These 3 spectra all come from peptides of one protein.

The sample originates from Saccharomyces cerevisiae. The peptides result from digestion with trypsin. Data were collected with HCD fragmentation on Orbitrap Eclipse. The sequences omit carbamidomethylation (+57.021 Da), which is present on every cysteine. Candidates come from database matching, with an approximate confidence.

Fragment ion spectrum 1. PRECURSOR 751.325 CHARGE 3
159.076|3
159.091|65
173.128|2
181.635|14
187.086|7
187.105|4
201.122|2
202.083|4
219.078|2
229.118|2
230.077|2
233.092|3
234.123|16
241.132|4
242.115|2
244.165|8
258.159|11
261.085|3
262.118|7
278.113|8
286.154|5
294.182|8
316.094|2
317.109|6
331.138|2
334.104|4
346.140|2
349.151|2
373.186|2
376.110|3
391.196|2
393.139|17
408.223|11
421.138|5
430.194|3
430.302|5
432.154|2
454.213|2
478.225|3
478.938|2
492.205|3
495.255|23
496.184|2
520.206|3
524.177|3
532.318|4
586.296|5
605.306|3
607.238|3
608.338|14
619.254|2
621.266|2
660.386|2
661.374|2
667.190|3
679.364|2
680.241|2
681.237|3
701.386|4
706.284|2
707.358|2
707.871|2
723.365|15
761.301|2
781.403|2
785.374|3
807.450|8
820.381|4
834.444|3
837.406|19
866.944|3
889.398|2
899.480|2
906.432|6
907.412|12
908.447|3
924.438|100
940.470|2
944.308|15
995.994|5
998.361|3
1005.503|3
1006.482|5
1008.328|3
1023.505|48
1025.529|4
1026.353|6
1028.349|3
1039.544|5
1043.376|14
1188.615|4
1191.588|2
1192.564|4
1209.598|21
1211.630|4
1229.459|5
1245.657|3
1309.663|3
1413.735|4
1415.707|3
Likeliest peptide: YNDMSSMDVWVSNDLSNFK (confidence 0.99)
Peak assignments:
  294.182 y(2)
  408.223 y(3)
  495.255 y(4)
  608.338 y(5)
  723.365 y(6)
  837.406 y(7)
  924.438 y(8)
  1023.505 y(9)
  1209.598 y(10)
  278.113 b(2)
  393.139 b(3)
  524.177 b(4)
  944.308 b(8)
  1043.376 b(9)
  1229.459 b(10)
  391.196 y(3)-NH3
  478.225 y(4)-NH3
  820.381 y(7)-NH3
  906.432 y(8)-H2O
  907.412 y(8)-NH3
  454.213 y(8)-NH3++
  1005.503 y(9)-H2O
  1006.482 y(9)-NH3
  1191.588 y(10)-H2O
  1192.564 y(10)-NH3
  261.085 b(2)-NH3
  376.110 b(3)-NH3
  680.241 b(6)-H2O
  1026.353 b(9)-NH3
  496.184 a(4)
  173.128 int(LS-CO)
  187.105 int(VS)
  201.122 int(LS)
  202.083 int(SN)
  219.078 int(MS)
  229.118 int(DL)
  230.077 int(ND)
  234.123 int(NF-CO)
  258.159 int(VW-CO)
  262.118 int(NF)
  286.154 int(VW)
  316.094 int(DMS-H2O)
  317.109 int(SND)
  331.138 int(SNF-H2O)
  334.104 int(DMS)
  346.140 int(MDV)
  349.151 int(SNF)
  373.186 int(WVS)
  421.138 int(DMSS)
  430.194 int(SNDL)
  159.091 imm. W

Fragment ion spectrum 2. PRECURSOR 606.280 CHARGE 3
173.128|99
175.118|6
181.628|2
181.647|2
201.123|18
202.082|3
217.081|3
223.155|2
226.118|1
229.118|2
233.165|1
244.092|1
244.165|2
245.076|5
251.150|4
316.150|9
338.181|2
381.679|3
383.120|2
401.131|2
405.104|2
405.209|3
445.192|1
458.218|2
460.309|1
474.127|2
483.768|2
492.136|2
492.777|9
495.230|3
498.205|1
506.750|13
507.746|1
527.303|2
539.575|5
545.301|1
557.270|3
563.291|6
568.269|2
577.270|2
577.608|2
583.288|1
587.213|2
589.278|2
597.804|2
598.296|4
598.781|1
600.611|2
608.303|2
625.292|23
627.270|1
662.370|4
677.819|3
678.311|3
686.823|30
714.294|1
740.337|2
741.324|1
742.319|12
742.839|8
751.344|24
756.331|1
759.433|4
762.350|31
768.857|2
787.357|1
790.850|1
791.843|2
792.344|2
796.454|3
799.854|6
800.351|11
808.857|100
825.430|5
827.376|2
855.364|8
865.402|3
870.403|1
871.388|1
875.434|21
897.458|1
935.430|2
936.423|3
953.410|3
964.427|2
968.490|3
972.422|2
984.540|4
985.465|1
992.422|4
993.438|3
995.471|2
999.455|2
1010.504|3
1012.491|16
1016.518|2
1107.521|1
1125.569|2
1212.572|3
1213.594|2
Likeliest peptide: SLDECSLHLHGYTER (confidence 0.99)
Peak assignments:
  175.118 y(1)
  405.209 y(3)
  568.269 y(4)
  625.292 y(5)
  762.350 y(6)
  381.679 y(6)++
  875.434 y(7)
  1012.491 y(8)
  506.750 y(8)++
  1125.569 y(9)
  563.291 y(9)++
  686.823 y(11)++
  751.344 y(12)++
  808.857 y(13)++
  539.575 y(13)+++
  865.402 y(14)++
  577.270 y(14)+++
  201.123 b(2)
  316.150 b(3)
  445.192 b(4)
  995.471 y(8)-NH3
  597.804 y(10)-H2O++
  598.296 y(10)-NH3++
  677.819 y(11)-H2O++
  678.311 y(11)-NH3++
  799.854 y(13)-H2O++
  800.351 y(13)-NH3++
  587.213 b(5)-H2O
  173.128 a(2)
  217.081 int(DE-CO)
  223.155 int(LH-CO)
  229.118 int(LD)
  245.076 int(DE)
  251.150 int(LH)
  338.181 int(SLH)
  405.104 int(DEC)
  492.136 int(DECS)
  577.608 y(14)+++ isotope

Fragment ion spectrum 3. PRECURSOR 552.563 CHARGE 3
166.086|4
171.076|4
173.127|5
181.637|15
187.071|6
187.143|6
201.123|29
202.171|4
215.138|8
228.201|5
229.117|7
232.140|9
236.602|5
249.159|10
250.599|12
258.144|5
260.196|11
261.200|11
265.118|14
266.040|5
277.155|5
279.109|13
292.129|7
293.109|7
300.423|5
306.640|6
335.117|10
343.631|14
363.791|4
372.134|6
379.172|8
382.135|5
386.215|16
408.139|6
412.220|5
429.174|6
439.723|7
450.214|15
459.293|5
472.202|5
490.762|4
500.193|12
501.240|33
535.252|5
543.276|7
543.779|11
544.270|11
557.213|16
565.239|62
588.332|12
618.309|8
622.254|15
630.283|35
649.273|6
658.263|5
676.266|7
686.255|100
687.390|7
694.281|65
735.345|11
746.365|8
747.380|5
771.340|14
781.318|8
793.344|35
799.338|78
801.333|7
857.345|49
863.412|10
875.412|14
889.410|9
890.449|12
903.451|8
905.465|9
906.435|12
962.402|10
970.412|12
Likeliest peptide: HSM[+15.9949]QGEIYEDAM[+15.9949]GR (confidence 0.99)
Peak assignments:
  232.140 y(2)
  379.172 y(3)
  450.214 y(4)
  565.239 y(5)
  694.281 y(6)
  857.345 y(7)
  429.174 y(7)++
  372.134 b(3)
  500.193 b(4)
  250.599 b(4)++
  557.213 b(5)
  279.109 b(5)++
  686.255 b(6)
  343.631 b(6)++
  799.338 b(7)
  962.402 b(8)
  386.215 y(4)-CH4SO
  501.240 y(5)-CH4SO
  630.283 y(6)-CH4SO
  676.266 y(6)-H2O
  793.344 y(7)-CH4SO
  906.435 y(8)-CH4SO
  622.254 b(6)-CH4SO
  335.117 b(6)-NH3++
  735.345 b(7)-CH4SO
  658.263 a(6)
  771.340 a(7)
  187.071 int(GE)
  249.159 int(IY-CO)
  277.155 int(IY)
  408.139 int(YED)

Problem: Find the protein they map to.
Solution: Vacuolar protein sorting/targeting protein VPS10 (PEP1, P32319).